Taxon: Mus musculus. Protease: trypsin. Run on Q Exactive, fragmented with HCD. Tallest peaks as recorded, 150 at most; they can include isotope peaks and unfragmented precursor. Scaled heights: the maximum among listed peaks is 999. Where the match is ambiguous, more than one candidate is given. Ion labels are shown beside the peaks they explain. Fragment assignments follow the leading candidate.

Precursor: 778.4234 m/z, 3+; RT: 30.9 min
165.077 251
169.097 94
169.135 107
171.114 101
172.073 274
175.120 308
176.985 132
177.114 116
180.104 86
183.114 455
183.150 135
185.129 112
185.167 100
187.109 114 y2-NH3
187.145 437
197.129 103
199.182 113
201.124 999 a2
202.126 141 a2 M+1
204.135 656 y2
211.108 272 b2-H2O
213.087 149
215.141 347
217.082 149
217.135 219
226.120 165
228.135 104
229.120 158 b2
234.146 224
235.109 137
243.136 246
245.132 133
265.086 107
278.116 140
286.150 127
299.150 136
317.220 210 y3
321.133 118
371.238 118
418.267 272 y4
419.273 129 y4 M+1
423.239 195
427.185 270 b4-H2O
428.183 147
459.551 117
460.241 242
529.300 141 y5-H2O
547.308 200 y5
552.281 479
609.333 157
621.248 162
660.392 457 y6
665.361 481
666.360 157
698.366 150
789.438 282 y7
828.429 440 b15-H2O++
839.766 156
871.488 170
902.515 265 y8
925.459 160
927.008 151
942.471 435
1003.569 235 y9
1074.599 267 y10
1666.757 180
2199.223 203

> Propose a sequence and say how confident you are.
EVDTIKKTQSEATLEIETLGK, probability 99%

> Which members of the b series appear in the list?
b2.

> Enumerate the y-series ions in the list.
y2, y3, y4, y5, y6, y7, y8, y9 and y10.

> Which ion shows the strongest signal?
That's a2 at m/z 201.124, in other words the first 2 residues (EV), charge 1+, minus CO.